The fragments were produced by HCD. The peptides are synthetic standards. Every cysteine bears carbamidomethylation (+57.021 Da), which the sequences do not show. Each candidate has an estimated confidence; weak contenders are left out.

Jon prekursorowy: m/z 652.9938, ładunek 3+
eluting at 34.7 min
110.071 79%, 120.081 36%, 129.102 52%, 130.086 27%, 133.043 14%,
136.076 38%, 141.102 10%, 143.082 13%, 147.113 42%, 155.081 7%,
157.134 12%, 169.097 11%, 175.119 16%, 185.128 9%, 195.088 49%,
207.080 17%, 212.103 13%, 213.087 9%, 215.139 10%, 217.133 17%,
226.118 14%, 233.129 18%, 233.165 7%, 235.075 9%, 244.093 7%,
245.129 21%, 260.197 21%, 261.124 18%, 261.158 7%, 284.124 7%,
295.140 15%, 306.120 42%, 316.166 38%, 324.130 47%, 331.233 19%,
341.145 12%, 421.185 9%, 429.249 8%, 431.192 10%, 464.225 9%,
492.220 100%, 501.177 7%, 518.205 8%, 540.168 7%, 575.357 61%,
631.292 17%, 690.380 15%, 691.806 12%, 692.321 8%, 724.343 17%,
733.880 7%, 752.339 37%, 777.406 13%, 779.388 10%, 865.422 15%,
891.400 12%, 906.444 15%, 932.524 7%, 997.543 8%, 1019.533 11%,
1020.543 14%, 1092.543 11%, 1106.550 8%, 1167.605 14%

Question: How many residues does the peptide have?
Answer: Number of residues: 17.

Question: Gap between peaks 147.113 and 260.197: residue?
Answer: gap=113.084; residue=leucine or isoleucine (L/I); residue mass=113.084

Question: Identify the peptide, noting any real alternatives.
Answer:
1. HGEPAPYLCNKDPFALK (near certain)

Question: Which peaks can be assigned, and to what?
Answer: 110.07 immonium H; 120.08 immonium F; 129.10 y1-H2O; 130.09 y1-NH3; 133.04 immonium C(cam); 136.08 immonium Y; 141.10 internal PA-CO; 147.11 y1; 157.13 internal AL-CO; 169.10 internal PA; 185.13 internal AL; 195.09 b2; 213.09 internal DP; 217.13 internal PF-CO; 233.13 internal PY-CO; 245.13 internal PF; 260.20 y2; 261.12 internal PY; 284.12 internal GEP; 295.14 b6^2; 306.12 b3-H2O; 316.17 internal PFA; 324.13 b3; 331.23 y3; 421.19 b4; 429.25 internal PFAL; 431.19 internal DPFA; 464.23 a5; 492.22 b5; 518.21 internal CNKD; 575.36 y5; 690.38 y6; 691.81 b12^2; 724.34 a7; 752.34 b7; 865.42 b8; 932.52 y8; 1092.54 y9

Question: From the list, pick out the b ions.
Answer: b2, b3, b4, b5, b6, b7, b8 and b12.

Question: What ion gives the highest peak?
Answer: Peak m/z 492.220 -> b5: the first 5 residues (HGEPA), charge 1+.